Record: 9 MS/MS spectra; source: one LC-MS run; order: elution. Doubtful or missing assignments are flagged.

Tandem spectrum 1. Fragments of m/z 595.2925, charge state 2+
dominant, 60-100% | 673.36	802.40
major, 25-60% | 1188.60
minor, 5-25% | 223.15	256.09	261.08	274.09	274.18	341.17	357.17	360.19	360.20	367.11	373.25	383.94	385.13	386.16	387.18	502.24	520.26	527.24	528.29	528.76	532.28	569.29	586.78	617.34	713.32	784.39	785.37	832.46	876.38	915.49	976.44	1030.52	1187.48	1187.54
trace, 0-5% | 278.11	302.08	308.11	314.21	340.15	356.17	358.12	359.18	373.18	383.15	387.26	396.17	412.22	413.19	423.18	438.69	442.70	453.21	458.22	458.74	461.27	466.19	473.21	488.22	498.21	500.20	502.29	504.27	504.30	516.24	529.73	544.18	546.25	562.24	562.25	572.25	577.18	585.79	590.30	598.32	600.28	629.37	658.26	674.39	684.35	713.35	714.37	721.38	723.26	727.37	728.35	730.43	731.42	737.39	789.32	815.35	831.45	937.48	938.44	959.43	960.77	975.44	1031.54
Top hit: TIVYNVNHET
ID confidence: 0.95
Modifications: none
Theoretical neutral mass: 1188.5775 Da
Intensity explained: 24%
Assigned peaks: b3 314.21 | y6 2+ 357.17 | y3 386.16 | y7 2+ 438.69 | y8 2+ 488.22 | y4 500.20 | b9-NH3 2+ 527.24 | parent-NH3 2+ 586.78 | b6-NH3 673.36 | y6 713.32 | y7 876.38 | y8 975.44

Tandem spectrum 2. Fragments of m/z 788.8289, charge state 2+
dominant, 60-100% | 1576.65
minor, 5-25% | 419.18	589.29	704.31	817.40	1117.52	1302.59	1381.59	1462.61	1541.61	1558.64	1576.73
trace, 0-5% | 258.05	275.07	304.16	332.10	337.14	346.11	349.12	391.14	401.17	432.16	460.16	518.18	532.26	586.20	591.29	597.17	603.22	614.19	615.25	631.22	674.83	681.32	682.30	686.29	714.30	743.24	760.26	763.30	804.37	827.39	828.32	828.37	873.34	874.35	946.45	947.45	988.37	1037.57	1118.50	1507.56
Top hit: NC[Carbamidomethyl]GQGNELDGLDER
ID confidence: 0.99
Modifications: carbamidomethylation on C2
Theoretical neutral mass: 1575.6583 Da
Intensity explained: 72%
Assigned peaks: b2-NH3 258.05 | b2 275.07 | y2 304.16 | b3 332.10 | y3-H2O 401.17 | y3 419.18 | a4 432.16 | b4 460.16 | y4 532.26 | y5 589.29 | a6 603.22 | b6-NH3 614.19 | b6 631.22 | y6-H2O 686.29 | y6 704.31 | b7-NH3 743.24 | b7 760.26 | y7 817.40 | b8 873.34 | y8 946.45 | b9 988.37 | y10 1117.52 | y12 1302.59 | y13 1462.61 | parent 1576.65

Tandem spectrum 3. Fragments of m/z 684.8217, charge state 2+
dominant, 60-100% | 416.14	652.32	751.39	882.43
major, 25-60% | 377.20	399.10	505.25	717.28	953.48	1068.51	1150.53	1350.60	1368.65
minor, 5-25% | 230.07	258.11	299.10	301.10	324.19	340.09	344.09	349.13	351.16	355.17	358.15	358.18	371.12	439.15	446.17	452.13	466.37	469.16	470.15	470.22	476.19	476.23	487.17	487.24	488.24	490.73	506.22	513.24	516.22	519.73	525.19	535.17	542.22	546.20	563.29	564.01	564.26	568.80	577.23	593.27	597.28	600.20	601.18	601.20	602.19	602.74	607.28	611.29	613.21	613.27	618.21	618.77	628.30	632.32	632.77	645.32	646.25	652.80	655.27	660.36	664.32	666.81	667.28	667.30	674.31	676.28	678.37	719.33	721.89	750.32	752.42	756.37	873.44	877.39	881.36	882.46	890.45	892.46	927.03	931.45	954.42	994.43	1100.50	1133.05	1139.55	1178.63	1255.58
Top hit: NDADSIVFQTEK isolated at M+2
ID confidence: 0.99
Modifications: none
Theoretical neutral mass: 1365.6412 Da
Intensity explained: 27%
Assigned peaks: b2 230.07 | y3 377.20 | b4-NH3 399.10 | b4 416.14 | y4-H2O 487.24 | y4 505.25 | int(FQTE) 506.22 | y5 652.32 | y6 751.39

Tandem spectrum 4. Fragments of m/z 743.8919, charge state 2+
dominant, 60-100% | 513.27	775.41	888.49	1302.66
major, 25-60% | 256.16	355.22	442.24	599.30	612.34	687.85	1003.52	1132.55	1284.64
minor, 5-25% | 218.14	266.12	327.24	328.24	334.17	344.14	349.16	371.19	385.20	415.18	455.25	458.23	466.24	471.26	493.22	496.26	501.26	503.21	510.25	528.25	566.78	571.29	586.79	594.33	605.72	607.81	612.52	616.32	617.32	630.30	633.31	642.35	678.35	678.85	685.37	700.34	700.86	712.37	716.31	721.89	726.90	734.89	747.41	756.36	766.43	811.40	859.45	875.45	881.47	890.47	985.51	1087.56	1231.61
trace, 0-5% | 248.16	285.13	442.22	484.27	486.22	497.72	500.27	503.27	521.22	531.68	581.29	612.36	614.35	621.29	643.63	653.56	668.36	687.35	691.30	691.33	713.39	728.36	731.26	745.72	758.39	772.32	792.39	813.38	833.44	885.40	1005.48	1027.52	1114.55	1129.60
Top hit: IAAVEDLYVAH[Carbamidomethyl]TK
ID confidence: 0.75
Lower-ranked matches: something else (prob. 0.25)
Assigned peaks: y2 248.16 | b3 256.16 | a4 327.24 | b4 355.22 | int(AAVE) 371.19 | int(AVED) 415.18 | y3 442.24 | int(VAH[Carbamidomethyl]T) 466.24 | b5 484.27 | y4 513.27 | int(YVAH[Carbamidomethyl]) 528.25 | y9 2+ 566.78 | b6-H2O 581.29 | y5-H2O 594.33 | b6 599.30 | y10-NH3 2+ 607.81 | y5 612.34 | y10 2+ 616.32 | y12-H2O 2+ 678.35 | y12-NH3 2+ 678.85 | y12 2+ 687.35 | b7 712.37 | parent-H2O 2+ 734.89 | y6-NH3 758.39 | y6 775.41 | b8 875.45 | y7 888.49 | y8-H2O 985.51 | y8 1003.52 | b10-H2O 1027.52 | y9-H2O 1114.55 | y9 1132.55 | y10 1231.61 | y11-H2O 1284.64 | y11 1302.66

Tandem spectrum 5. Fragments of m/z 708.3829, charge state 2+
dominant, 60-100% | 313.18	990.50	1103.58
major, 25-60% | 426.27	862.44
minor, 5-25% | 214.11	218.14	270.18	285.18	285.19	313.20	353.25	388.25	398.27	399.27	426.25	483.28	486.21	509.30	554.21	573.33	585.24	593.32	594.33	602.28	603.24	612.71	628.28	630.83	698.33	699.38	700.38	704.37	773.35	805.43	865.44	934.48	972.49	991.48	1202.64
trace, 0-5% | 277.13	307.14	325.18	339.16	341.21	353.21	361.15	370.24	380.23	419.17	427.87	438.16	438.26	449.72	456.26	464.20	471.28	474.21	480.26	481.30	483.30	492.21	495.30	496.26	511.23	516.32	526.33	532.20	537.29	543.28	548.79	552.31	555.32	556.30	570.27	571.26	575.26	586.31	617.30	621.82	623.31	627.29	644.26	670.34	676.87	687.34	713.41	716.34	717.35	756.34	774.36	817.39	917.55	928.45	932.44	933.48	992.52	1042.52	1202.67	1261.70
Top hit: [Carbamyl]-VGIIGAGTMGQGIAK
ID confidence: 0.90
Modifications: carbamylation on the N-terminus
Theoretical neutral mass: 1414.7602 Da
Intensity explained: 51%
Assigned peaks: a3 285.19 | b3 313.18 | int(AGTM) 361.15 | y4 388.25 | b4 426.27 | b5 483.30 | y5 516.32 | y12-H2O 2+ 543.28 | y12 2+ 552.31 | y6-NH3 556.30 | y6 573.33 | y7-NH3 687.34 | parent-H2O 2+ 699.38 | y7 704.37 | y8 805.43 | y9 862.44 | y10 933.48 | y11-H2O 972.49 | y11 990.50 | y12 1103.58

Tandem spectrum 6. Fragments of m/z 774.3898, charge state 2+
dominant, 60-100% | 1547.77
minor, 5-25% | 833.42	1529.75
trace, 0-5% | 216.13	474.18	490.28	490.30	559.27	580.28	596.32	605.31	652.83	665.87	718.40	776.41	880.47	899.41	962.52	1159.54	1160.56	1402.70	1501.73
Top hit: [Carbamidomethyl]-SVDDIKDLDTLEK
ID confidence: 0.40
Lower-ranked matches: something else (prob. 0.60)
Assigned peaks: a2 216.13 | b4 474.18 | y4 490.28 | b10 2+ 580.28 | y5 605.31 | y11 2+ 652.83 | y6 718.40 | y7 833.42 | b10 1159.54 | parent 1547.77

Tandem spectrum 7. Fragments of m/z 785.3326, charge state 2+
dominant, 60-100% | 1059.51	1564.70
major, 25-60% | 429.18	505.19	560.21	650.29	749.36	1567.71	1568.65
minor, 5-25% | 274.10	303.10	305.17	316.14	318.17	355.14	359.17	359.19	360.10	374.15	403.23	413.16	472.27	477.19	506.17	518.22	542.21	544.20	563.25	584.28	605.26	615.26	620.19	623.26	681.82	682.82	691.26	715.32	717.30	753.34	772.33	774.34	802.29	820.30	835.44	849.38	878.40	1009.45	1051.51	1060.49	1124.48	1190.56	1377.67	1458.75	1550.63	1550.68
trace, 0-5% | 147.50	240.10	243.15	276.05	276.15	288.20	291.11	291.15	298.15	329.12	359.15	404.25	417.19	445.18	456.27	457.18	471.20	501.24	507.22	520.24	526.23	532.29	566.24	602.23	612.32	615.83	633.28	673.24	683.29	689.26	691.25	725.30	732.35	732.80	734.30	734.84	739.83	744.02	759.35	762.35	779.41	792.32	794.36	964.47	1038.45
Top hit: SLDEDMEVSC[Carbamidomethyl]DLR isolated at M+1
ID confidence: 0.99
Modifications: carbamidomethylation on C10
Theoretical neutral mass: 1567.6494 Da
Intensity explained: 27%
Assigned peaks: y2 288.20 | b3-H2O 298.15 | b3 316.14 | int(DED) 360.10 | y3 403.23 | b4 445.18 | b5-H2O 542.21 | b5 560.21 | y4 563.25 | y5 650.29 | b6-H2O 673.24 | b6 691.26 | y12-NH3 2+ 732.80 | y6 749.36 | b7-H2O 802.29 | b7 820.30 | y7 878.40 | y8 1009.45 | y9 1124.48 | parent 1568.65

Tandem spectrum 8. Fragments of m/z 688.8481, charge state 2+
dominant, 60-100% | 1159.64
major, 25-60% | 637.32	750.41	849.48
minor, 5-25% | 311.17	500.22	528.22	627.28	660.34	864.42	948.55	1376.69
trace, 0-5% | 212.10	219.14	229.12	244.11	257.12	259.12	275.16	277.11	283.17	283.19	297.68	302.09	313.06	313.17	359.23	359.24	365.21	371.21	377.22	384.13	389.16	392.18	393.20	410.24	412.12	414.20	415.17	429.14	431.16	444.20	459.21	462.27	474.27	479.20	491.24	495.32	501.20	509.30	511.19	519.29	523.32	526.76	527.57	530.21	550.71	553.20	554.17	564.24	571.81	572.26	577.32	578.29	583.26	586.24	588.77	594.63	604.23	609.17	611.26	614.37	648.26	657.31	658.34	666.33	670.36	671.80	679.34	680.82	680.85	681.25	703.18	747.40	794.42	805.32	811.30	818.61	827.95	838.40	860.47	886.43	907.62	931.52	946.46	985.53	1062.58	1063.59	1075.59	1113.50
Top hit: none found

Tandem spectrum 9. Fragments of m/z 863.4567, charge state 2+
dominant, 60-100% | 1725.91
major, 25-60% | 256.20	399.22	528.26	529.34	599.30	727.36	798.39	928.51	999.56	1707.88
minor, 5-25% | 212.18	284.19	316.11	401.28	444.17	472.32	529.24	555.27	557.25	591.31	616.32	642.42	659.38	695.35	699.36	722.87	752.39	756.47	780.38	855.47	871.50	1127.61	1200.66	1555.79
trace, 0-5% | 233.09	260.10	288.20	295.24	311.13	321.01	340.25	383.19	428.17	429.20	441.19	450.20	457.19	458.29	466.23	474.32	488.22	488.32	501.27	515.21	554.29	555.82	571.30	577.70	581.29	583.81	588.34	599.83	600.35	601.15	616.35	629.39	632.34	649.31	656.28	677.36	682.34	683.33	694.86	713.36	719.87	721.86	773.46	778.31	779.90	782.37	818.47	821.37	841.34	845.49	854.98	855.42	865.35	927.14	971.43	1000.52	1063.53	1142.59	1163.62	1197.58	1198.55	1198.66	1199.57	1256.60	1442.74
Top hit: [Carbamidomethyl]-LLDEAQAGDNIGALLR
ID confidence: 0.90
Modifications: carbamidomethylation on the N-terminus
Theoretical neutral mass: 1724.9057 Da
Intensity explained: 60%
Assigned peaks: a2 256.20 | b2 284.19 | y2 288.20 | b3 399.22 | y3 401.28 | int(LDEA) 429.20 | int(DEAQ) 444.17 | y4 472.32 | b4 528.26 | y5 529.34 | a5 571.30 | b5-H2O 581.29 | y12-NH3 2+ 591.31 | b5 599.30 | y12 2+ 599.83 | y6 642.42 | a6 699.36 | y14-NH3 2+ 713.36 | y14 2+ 721.86 | b6 727.36 | y7 756.47 | b7-H2O 780.38 | b7 798.39 | b8 855.42 | y8 871.50 | y9 928.51 | y10 999.56 | y11 1127.61 | b11 1197.58 | y12 1198.66 | y14 1442.74 | y15 1555.79

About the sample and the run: The digest was prepared with trypsin.